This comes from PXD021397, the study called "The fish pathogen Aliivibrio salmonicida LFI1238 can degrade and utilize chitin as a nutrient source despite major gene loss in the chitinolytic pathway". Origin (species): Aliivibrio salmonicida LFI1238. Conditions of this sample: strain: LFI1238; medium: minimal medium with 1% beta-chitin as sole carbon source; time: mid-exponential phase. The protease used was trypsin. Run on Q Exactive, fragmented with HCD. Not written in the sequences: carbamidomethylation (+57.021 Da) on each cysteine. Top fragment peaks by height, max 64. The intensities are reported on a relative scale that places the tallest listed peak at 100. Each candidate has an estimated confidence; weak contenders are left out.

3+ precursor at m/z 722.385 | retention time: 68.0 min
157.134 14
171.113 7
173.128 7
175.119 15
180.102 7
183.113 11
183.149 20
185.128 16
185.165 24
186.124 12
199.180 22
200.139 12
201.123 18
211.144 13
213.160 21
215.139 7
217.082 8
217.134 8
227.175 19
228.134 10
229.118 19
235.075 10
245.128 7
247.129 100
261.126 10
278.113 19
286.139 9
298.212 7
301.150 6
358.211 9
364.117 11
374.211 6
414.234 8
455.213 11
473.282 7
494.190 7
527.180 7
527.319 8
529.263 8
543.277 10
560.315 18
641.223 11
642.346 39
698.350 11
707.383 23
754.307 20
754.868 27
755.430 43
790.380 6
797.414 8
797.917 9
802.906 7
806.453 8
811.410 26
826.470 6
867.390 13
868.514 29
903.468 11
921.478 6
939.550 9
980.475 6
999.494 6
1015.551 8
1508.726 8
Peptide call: IDGKEVLIM[Oxidation]SEYNILAIVE (prob. 99%)
Modifications: oxidation on M9; From protein: Co-chaperonin GroES (groES, B6ENX1); Position in protein: 77-95; Protein's organism: Aliivibrio salmonicida; Measured neutral mass: 2164.133 Da
Peak labels:
201.12,a2
229.12,b2
247.13,y2
286.14,b3
298.21,int ILA
301.15,int DGK
364.12,int M[Oxidation]SE
374.21,int LIM[Oxidation]
414.23,b4
473.28,int VLIM[Oxidation]
494.19,int SEYN
527.18,int M[Oxidation]SEY
543.28,b5
642.35,b6
754.87,b13^2
755.43,b7
811.41,b14^2
868.51,b8
903.47,b16^2
1015.55,b9
1508.73,b13